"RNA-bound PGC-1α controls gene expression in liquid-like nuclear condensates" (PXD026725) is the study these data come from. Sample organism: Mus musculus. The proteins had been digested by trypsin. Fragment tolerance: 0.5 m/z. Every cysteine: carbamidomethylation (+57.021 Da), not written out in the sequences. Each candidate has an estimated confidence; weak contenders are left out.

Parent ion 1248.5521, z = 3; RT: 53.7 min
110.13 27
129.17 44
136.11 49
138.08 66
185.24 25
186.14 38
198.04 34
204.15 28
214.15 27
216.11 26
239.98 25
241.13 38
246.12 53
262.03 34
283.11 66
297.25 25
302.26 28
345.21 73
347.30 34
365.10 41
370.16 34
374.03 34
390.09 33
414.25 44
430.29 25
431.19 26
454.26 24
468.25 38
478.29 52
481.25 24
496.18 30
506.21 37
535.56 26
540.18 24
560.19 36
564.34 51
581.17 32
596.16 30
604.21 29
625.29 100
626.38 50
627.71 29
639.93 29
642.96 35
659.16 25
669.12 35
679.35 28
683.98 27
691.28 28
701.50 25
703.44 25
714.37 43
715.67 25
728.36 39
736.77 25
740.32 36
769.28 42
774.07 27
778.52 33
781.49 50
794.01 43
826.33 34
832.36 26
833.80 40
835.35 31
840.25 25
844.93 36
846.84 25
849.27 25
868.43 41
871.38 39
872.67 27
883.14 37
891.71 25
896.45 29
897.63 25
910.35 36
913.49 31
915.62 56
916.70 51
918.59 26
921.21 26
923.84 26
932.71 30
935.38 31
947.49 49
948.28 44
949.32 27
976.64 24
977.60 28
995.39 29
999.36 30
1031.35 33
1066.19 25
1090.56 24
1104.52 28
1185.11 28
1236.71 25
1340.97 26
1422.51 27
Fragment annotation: 262.03: y2, 478.29: y4, 625.29: y5, 740.32: y6, 868.43: y7, 639.93: y10²⁺, 1422.51: y12, 1185.11: y21²⁺, 246.12: b2, 345.21: b3, 604.21: b5, 691.28: b6, 947.49: b8, 1104.52: b20²⁺, 136.11: Y immonium, 626.38: y5 M+1
Interpretation: MNVCVSKQPAIM[Oxidation]PGQSYGLEDGSCSYKDFSESR
Chance of being right: 99%
Lower-ranked matches: nothing close
Mods: oxidation on M12
Calculated mass: 3742.6372 Da
Precursor error: -0.7 ppm
Explained intensity: 21%
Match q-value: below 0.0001
Order taken from the database: M1-N2, C4-V5, K7-Q8, P9-M12, P13-E20, G22-S23, C24-Y26, S30-E31, S32-R33